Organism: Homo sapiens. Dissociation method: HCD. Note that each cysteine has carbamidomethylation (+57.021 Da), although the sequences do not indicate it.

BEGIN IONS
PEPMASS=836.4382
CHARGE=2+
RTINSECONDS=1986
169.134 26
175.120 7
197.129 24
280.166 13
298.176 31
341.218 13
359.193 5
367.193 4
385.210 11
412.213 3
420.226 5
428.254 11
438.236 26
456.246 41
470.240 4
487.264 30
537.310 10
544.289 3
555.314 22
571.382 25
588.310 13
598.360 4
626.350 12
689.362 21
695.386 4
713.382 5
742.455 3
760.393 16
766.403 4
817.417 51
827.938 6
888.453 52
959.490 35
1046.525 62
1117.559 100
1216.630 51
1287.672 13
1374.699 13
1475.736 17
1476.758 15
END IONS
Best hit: PVTSAVASAAGATTPSQR (prob. 99%)
Modifications: none
Monoisotopic mass: 1670.8588 Da
Matched intensity: 91%
Protein match: Ataxin-1 (ATXN1, P54253)
Organism: Homo sapiens
Order not shown by the fragments: P1-V2, P15-Q17
Identified fragments:
a2 169.134
y1 175.120
b2 197.129
b3-H2O 280.166
b3 298.176
internal VTSA 359.193
b4-H2O 367.193
b4 385.210
a5 428.254
b5-H2O 438.236
b5 456.246
y4-NH3 470.240
y4 487.264
b6-H2O 537.310
b6 555.314
y5 588.310
a7 598.360
b7 626.350
y6 689.362
b8 713.382
y7 760.393
b9-H2O 766.403
y8 817.417
y9 888.453
y10 959.490
y11 1046.525
y12 1117.559
y13 1216.630
y14 1287.672
y15 1374.699
y16 1475.736